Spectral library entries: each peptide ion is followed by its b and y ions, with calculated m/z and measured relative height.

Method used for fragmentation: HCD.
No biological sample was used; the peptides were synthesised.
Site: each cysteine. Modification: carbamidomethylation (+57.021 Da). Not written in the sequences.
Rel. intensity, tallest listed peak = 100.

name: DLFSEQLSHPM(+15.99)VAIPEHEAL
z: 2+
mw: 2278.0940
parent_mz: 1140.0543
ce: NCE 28
# mz  RA (%)  label
229.118  3  b2+
376.187  9  b3+
463.219  3  b4+
469.241  20  y4+
592.261  3  b5+
695.336  100  y6+
720.320  7  b6+
808.420  10  y7+
833.404  9  b7+
844.427  3  y15++
879.457  6  y8+
920.436  6  b8+
952.465  3  y17++
974.467  14  b17++
978.525  3  y9+
1025.999  5  y18++
1038.988  34  b18++
1057.495  18  b9+
1074.507  33  b19++
1222.614  15  y11+
1400.651  3  b12+
1471.689  6  b13+
1584.773  13  b14+
$$$$

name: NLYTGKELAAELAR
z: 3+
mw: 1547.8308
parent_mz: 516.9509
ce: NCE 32
# mz  RA (%)  label
175.119  15  y1+
180.124  1  y3++
228.134  32  b2+
246.156  10  y2+
280.164  2  y5++
315.682  1  y6++
359.240  31  y3+
391.198  16  b3+
488.283  38  y4+
492.245  1  b4+
500.793  12  y9++
529.304  32  y10++
559.320  74  y5+
579.828  52  y11++
630.357  80  y6+
652.348  17  b12++
661.359  100  y12++
677.362  2  b6+
717.901  5  y13++
743.441  51  y7+
806.404  11  b7+
872.484  62  y8+
919.488  5  b8+
990.525  2  b9+
1000.579  4  y9+
1057.600  18  y10+
1158.648  3  y11+
$$$$

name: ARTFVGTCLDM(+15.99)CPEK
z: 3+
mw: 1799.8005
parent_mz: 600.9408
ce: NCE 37
# mz  RA (%)  label
147.113  32  y1+
228.146  7  b2+
276.155  11  y2+
329.193  11  b3+
367.203  9  b7++
373.208  100  y3+
476.262  54  b4+
533.239  36  y4+
575.330  64  b5+
632.352  72  b6+
680.274  35  y5+
733.399  39  b7+
795.301  73  y6+
893.430  28  b8+
908.385  34  y7+
1068.416  10  y8+
1121.541  5  b10+
$$$$

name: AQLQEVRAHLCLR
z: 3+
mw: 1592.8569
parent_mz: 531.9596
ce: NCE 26
# mz  RA (%)  label
175.119  1  y1+
200.103  23  b2+
313.187  4  b3+
463.261  4  y7++
512.795  7  y8++
517.281  2  b9++
561.318  1  y4+
577.317  12  y9++
641.346  41  y10++
697.888  100  y11++
698.377  69  y5+
761.917  1  y12++
$$$$

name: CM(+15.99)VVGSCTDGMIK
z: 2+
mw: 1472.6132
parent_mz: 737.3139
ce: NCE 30
# mz  RA (%)  label
147.113  13  y1+
260.197  8  y2+
308.073  74  b2+
407.142  63  b3+
448.259  16  y4+
506.210  13  b4+
563.286  12  y5+
664.333  2  y6+
824.364  12  y7+
911.396  11  y8+
968.418  100  y9+
1067.486  73  y10+
1083.390  2  b10+
1166.554  46  y11+
$$$$

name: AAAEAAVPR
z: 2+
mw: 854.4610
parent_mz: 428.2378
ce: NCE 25
# mz  RA (%)  label
143.081  42  b2+
175.119  2  y1+
214.119  28  b3+
257.161  3  y5++
272.172  29  y2+
321.682  4  y6++
343.161  20  b4+
357.201  15  y7++
371.240  20  y3+
392.719  3  y8++
414.198  9  b5+
442.277  56  y4+
485.235  6  b6+
513.314  100  y5+
584.304  2  b7+
642.357  46  y6+
681.357  1  b8+
713.394  52  y7+
784.431  3  y8+
$$$$

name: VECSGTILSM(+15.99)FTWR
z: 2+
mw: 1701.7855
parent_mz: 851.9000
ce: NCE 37
# mz  RA (%)  label
175.119  68  y1+
229.118  96  b2+
361.198  34  y2+
389.149  34  b3+
462.246  34  y3+
609.314  46  y4+
634.250  4  b6+
756.350  22  y5+
843.382  92  y6+
956.466  100  y7+
1069.550  35  y8+
1170.598  14  y9+
1227.619  24  y10+
1314.651  20  y11+
1474.682  3  y12+
$$$$

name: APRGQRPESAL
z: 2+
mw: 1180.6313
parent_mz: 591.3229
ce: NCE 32
# mz  RA (%)  label
132.102  14  y1+
169.097  8  b2+
203.139  17  y2+
290.171  6  y3+
325.198  20  b3+
333.693  46  b6++
382.220  9  b4+
446.741  100  b8++
490.257  25  b9++
507.278  45  y9++
510.278  7  b5+
516.266  41  y5+
525.776  37  b10++
555.804  19  y10++
666.379  30  b6+
672.367  13  y6+
800.426  7  y7+
857.448  69  y8+
$$$$

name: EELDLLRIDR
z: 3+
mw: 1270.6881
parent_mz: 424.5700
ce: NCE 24
# mz  RA (%)  label
175.119  4  y1+
259.092  2  b2+
280.169  5  y4++
290.146  1  y2+
336.711  17  y5++
372.177  1  b3+
393.253  41  y6++
403.230  2  y3+
450.767  100  y7++
507.309  76  y8++
571.830  6  y9++
$$$$

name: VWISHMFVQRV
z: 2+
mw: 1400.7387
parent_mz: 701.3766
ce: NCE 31
# mz  RA (%)  label
274.187  7  y2+
286.155  100  b2+
399.239  9  b3+
402.246  9  y3+
458.745  32  y7++
486.271  2  b4+
501.314  12  y4+
502.261  30  y8++
558.803  43  y9++
623.330  7  b5+
642.837  9  b10++
648.383  40  y5+
651.842  51  y10++
754.370  8  b6+
779.423  58  y6+
901.439  2  b7+
916.482  44  y7+
1000.507  6  b8+
1003.514  96  y8+
1116.598  51  y9+
$$$$

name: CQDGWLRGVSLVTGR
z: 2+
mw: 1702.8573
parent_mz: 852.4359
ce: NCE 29
# mz  RA (%)  label
175.119  6  y1+
232.140  1  y2+
289.096  2  b2+
333.188  2  y3+
404.123  2  b3+
432.257  1  y4+
632.373  5  y6+
650.878  100  y12++
708.391  2  y13++
788.462  10  y8+
916.409  5  b7+
1371.684  3  b12+
$$$$

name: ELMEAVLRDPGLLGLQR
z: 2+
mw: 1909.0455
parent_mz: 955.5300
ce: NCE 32
# mz  RA (%)  label
175.119  16  y1+
243.134  4  b2+
303.178  2  y2+
374.174  2  b3+
473.283  2  y4+
503.217  2  b4+
574.254  3  b5+
586.367  2  y5+
662.850  1  b12++
673.323  3  b6+
704.425  15  y13++
853.525  100  y8+
891.009  9  y16++
942.508  6  b8+
968.552  5  y9+
1057.535  72  b9+
1324.693  3  b12+
1437.777  3  b13+
1494.798  2  b14+
1607.883  3  b15+
1735.941  4  b16+
$$$$

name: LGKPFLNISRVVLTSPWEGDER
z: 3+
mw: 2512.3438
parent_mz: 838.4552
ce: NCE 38
# mz  RA (%)  label
171.113  4  b2+
175.119  38  y1+
299.208  5  b3+
304.162  100  y2+
396.261  4  b4+
444.696  3  y7++
476.210  17  y4+
605.253  9  y5+
613.374  3  b11++
791.332  7  y6+
815.913  4  y14++
872.455  5  y15++
888.385  21  y7+
929.476  10  y16++
975.417  9  y8+
986.018  17  y17++
1059.553  13  y18++
1076.464  11  y9+
1108.079  75  y19++
1189.548  9  y10+
1288.617  5  y11+
1387.685  4  y12+
$$$$

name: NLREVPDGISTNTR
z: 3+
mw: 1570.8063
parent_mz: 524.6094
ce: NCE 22
# mz  RA (%)  label
175.119  1  y1+
228.134  1  b2+
246.132  1  y4++
257.143  1  b4++
276.167  1  y2+
289.648  11  y5++
306.677  2  b5++
346.190  3  y6++
355.203  5  b6++
374.701  1  y7++
390.210  7  y3+
412.717  2  b7++
441.227  15  b8++
480.741  25  y9++
491.257  16  y4+
497.769  18  b9++
513.278  4  b4+
530.275  1  y10++
541.285  6  b10++
578.289  100  y5+
591.809  1  b11++
612.346  37  b5+
672.847  3  y12++
691.373  3  y6+
729.389  1  y13++
748.395  6  y7+
824.426  6  b7+
863.422  4  y8+
881.448  40  b8+
960.474  3  y9+
994.532  5  b9+
$$$$